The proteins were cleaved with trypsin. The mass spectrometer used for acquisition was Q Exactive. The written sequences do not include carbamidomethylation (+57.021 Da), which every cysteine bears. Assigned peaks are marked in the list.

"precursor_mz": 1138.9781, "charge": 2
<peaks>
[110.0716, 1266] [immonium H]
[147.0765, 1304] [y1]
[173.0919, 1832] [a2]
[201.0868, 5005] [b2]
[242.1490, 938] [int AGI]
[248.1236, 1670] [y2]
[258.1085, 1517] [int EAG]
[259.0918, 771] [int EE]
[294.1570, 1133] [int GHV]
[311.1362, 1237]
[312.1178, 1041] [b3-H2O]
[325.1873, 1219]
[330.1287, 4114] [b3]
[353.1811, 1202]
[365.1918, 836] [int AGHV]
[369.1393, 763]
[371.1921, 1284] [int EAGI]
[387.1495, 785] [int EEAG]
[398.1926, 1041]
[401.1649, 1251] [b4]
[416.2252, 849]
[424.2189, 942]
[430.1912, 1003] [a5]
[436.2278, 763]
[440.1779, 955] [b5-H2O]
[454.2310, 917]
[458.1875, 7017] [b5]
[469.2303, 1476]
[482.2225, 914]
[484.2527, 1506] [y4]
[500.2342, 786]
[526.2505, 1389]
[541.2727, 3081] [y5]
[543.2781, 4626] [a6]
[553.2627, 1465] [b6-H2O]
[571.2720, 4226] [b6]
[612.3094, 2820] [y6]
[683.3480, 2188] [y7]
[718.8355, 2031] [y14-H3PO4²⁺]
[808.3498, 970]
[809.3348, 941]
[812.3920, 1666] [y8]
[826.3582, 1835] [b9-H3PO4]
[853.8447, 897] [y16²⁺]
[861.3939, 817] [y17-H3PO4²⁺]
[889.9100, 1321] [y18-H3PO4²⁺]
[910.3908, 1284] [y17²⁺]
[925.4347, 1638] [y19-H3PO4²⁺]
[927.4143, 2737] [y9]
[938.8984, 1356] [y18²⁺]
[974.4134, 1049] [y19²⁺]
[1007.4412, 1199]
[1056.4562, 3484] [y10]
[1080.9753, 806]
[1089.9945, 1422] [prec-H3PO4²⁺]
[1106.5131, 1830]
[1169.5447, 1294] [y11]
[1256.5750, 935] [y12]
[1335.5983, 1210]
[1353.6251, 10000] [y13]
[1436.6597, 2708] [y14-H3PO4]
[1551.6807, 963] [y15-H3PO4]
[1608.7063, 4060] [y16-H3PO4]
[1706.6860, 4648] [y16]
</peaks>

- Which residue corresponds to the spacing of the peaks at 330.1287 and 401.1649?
  The difference is 71.0362, which corresponds to alanine (A), residue mass 71.0371.

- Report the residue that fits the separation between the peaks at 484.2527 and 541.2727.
  The two peaks differ by 57.0200; this matches glycine (G), residue mass 57.0215.

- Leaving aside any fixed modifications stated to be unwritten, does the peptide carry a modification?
  Yes, namely phosphorylation on T9.

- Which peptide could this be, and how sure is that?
  1. AEEAGIGDT(+79.97)PSLEDEAAGHVTQ (very strong, 99%)